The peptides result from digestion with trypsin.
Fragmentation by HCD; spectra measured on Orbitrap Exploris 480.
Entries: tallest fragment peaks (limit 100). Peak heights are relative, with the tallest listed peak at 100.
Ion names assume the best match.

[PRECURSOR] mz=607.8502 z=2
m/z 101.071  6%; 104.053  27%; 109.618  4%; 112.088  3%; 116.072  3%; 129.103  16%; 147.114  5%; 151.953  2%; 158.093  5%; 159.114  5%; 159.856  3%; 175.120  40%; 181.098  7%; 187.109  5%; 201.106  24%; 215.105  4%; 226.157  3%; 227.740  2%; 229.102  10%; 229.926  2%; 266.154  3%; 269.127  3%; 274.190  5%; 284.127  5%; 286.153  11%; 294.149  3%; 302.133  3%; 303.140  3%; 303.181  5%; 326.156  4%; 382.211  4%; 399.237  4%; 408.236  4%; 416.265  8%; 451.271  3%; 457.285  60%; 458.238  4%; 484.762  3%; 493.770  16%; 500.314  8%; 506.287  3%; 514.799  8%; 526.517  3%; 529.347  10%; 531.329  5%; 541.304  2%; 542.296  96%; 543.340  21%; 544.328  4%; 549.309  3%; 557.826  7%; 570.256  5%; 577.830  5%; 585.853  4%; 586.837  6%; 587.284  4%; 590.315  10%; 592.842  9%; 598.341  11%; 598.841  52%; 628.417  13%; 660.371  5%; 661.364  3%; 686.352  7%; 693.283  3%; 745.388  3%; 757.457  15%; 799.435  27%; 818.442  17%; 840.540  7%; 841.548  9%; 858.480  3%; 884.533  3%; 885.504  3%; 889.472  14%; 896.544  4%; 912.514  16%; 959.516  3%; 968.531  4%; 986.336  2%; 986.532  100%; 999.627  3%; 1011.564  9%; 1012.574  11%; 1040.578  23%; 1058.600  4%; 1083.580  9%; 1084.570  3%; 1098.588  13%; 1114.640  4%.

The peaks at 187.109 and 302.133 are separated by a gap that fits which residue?
The two peaks differ by 115.024; this matches aspartate (D), residue mass 115.027.

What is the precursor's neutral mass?
Subtract 1.00728 from the m/z and multiply the result by 2: 1213.686 Da.

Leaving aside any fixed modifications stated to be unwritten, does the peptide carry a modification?
Nope.

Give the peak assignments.
* 175.120 = y1+
* 303.181 = y2+
* 416.265 = y3+
* 529.347 = y4+
* 628.417 = y5+
* 757.457 = y6+
* 457.285 = y7++
* 514.799 = y8++
* 187.109 = b2+
* 302.133 = b3+
* 458.238 = b4+
* 587.284 = b5+
* 686.352 = b6+
* 799.435 = b7+
* 912.514 = b8+
* 1040.578 = b9+
* 158.093 = y1-NH3+
* 286.153 = y2-NH3+
* 399.237 = y3-NH3+
* 896.544 = y7-NH3+
* 1011.564 = y8-NH3+
* 506.287 = y8-NH3++
* 1098.588 = y9-NH3+
* 549.309 = y9-H2O++
* 284.127 = b3-H2O+
* 570.256 = b5-NH3+
* 159.114 = a2+
* 598.841 = p-H2O++
* 101.071 = immonium Q
* 112.088 = immonium R-NH3
* 1012.574 = y8-NH3+ isotope

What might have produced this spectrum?
VSDREVILQR
Estimated confidence: confident
Not ruled out: nothing close
Apparently also in the isolation window: MPPASAEGTVVR, charge 2, m/z 607.82; its peaks: b2+ 229.102, y2+ 274.190, b3+ 326.156, y5+ 531.329, y6+ 660.371, y8+ 818.442, y10+ 986.532, y11+ 1083.580